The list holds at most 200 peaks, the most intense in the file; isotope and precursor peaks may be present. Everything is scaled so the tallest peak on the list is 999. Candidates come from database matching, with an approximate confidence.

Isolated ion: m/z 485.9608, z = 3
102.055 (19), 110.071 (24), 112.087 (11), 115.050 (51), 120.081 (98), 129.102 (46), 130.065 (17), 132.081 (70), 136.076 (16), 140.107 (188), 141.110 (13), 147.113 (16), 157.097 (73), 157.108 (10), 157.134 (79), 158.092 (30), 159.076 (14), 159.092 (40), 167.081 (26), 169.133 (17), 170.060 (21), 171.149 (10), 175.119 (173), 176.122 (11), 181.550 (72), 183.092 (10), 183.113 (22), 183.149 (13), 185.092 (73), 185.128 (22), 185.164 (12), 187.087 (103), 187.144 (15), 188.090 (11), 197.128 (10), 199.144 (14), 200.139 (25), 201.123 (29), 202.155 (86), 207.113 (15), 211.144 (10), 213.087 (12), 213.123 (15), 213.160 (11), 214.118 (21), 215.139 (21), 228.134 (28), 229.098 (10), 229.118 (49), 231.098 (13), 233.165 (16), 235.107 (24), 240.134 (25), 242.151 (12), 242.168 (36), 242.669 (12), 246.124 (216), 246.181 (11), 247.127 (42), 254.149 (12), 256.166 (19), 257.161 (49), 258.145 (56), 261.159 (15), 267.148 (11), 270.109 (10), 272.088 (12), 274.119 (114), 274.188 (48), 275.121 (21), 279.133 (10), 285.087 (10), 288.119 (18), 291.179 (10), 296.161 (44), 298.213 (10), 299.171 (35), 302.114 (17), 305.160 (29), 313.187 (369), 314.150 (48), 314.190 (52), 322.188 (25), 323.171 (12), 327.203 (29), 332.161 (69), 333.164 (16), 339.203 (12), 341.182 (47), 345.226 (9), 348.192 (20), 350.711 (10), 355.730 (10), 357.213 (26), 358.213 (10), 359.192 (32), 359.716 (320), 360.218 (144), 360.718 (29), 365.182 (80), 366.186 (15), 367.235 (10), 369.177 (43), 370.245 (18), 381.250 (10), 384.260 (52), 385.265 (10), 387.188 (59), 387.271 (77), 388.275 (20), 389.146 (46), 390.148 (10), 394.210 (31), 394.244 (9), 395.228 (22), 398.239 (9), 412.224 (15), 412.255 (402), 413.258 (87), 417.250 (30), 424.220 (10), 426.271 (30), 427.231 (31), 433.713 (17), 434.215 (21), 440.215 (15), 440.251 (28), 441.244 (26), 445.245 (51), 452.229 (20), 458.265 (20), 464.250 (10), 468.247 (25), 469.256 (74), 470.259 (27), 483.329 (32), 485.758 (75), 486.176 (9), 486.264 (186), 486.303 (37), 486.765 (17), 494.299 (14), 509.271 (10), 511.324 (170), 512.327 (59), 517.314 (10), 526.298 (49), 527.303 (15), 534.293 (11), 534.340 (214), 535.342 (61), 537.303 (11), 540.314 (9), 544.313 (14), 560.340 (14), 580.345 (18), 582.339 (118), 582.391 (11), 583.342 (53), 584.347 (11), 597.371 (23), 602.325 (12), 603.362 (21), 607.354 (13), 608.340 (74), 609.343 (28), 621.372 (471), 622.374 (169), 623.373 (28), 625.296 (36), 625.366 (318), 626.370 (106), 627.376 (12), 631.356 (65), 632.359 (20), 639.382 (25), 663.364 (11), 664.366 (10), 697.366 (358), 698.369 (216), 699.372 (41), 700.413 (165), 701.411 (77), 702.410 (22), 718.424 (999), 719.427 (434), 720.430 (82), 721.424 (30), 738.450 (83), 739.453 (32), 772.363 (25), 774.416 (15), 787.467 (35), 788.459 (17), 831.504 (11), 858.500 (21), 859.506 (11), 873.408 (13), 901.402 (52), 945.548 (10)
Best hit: K[Propionyl]QVVNIPSFIVR
Match confidence: 80%
Lower-ranked matches: [Propionyl]-KQVVNIPSFIVR [5%]
These differ only in where the modification sits.
From protein: Small ribosomal subunit protein uS4 (RPS9, P46781)
Protein positions: 139-150
Interpreted peaks (best match): 718.42 = y6; 621.37 = y5; 719.43 = y6 M+1; 412.26 = b3; 313.19 = b2; 359.72 = y6++; 625.37 = b5; 534.34 = y4; 175.12 = y1; 511.32 = b4; 622.37 = y5 M+1; 700.41 = y6-H2O; 360.22 = y6++ M+1; 626.37 = b5 M+1; 120.08 = immonium F; 413.26 = b3 M+1; 738.45 = b6; 720.43 = y6 M+2; 157.13 = a1; 701.41 = y6-H2O M+1; 387.27 = y3; 608.34 = b5-NH3; 157.10 = b2++; 185.09 = int. PS; 332.16 = int. PSF; 535.34 = y4 M+1; 512.33 = b4 M+1; 314.19 = b2 M+1; 384.26 = a3; 445.25 = int. IPSF; 526.30 = b9-H2O++; 257.16 = y2-NH3; 274.19 = y2; 314.15 = int. PSF-H2O; 296.16 = b2-NH3; 483.33 = a4; 739.45 = b6 M+1; 158.09 = y1-NH3; 721.42 = b6-NH3; 426.27 = int. VVNI; 360.72 = y6++ M+2; 327.20 = int. QVV; 228.13 = int. QV; 623.37 = y5 M+2; 609.34 = b5-NH3 M+1; 167.08 = int. PS-H2O; 441.24 = int. QVVN; 200.14 = int. QV-CO; 235.11 = int. SF; 597.37 = a5; 395.23 = b3-NH3; 702.41 = y6-H2O M+2; 603.36 = y5-H2O; 214.12 = int. VN; 348.19 = int. SFI; 388.28 = y3 M+1; 256.17 = b4++; 370.25 = y3-NH3; 233.17 = int. FI-CO; 333.16 = int. PSF M+1; 207.11 = int. SF-CO; 261.16 = int. FI; 544.31 = int. PSFIV; 494.30 = b4-NH3; 199.14 = int. VV; 607.35 = b5-H2O; 183.15 = int. IP-CO; 185.16 = int. IV-CO; 627.38 = b5 M+2; 831.50 = y7; 213.16 = int. IV; 112.09 = immonium R-NH3; 176.12 = y1 M+1; 385.27 = a3 M+1; 211.14 = int. IP; 350.71 = y6-H2O++; 157.11 = y1-H2O; 945.55 = y8; 517.31 = y4-NH3; 171.15 = int. VV-CO; 394.24 = b3-H2O

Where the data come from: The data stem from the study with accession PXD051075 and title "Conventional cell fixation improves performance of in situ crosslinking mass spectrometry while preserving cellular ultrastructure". The study covers Escherichia coli and Homo sapiens. Sample conditions: strain: A549; material: cells; treatment: 4% formaldehyde fixation; dose: 1 mM labeling reagent; time: 30 min labeling; medium: Ham's F-12K with 10% FBS. Proteolysis was carried out with trypsin. The spectra come from Orbitrap Eclipse, and fragmentation was by HCD.